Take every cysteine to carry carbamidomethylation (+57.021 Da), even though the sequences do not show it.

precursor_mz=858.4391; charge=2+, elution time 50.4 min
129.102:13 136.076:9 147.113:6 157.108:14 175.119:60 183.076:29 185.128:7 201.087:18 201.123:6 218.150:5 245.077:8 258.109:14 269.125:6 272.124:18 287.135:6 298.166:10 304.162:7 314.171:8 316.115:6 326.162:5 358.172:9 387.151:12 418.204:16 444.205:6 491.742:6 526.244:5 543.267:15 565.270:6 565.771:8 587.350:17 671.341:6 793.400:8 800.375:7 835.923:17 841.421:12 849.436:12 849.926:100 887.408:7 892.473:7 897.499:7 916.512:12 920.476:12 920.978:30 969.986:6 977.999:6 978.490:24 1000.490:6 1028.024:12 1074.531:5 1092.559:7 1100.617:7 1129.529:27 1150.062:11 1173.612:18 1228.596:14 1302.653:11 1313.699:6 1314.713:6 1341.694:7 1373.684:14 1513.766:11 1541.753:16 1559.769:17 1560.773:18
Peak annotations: 157.108 = y1-H2O; 175.119 = y1; 183.076 = int(AE-H2O); 185.128 = int(LA); 201.087 = int(AE); 201.123 = int(SL); 258.109 = int(AEG); 287.135 = y2-NH3; 304.162 = y2; 314.171 = int(LAE); 326.162 = b2-NH3; 358.172 = y3-NH3; 387.151 = int(EGAE); 444.205 = b8++; 491.742 = b9-H2O++; 526.244 = b4-NH3; 543.267 = b4; 565.270 = b10++; 565.771 = b10++ isotope; 587.350 = y5; 671.341 = b12++; 800.375 = b7; 849.436 = parent-H2O++; 849.926 = parent-NH3++; 887.408 = b8; 916.512 = y8; 1000.490 = b9; 1129.529 = b10; 1173.612 = y11; 1228.596 = b11; 1302.653 = y12; 1341.694 = b12; 1373.684 = y13; 1513.766 = a14; 1541.753 = b14; 1559.769 = y14; 1560.773 = y14 isotope
First choice: RWAEGAESLEVLAER, 99%
Mods: none; Molecular formula: C74H118N22O25; Precursor error: -0.1 ppm; Source protein: [F-actin]-monooxygenase MICAL1 (MICAL1, Q8TDZ2); Position in protein: 422-436; Protein's organism: Homo sapiens; Measured neutral mass: 1714.864 Da; Residues the ladder does not order: G5-E7

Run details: The material is from Homo sapiens. The sample: clinical group: histologically normal; time: adult; material: monocytes; extract: basic reversed-phase peptide fractionation; method: basic reversed-phase fractionation, LTQ Orbitrap Elite; fraction: 16. Digestion of the proteins employed trypsin. Fragmentation = HCD.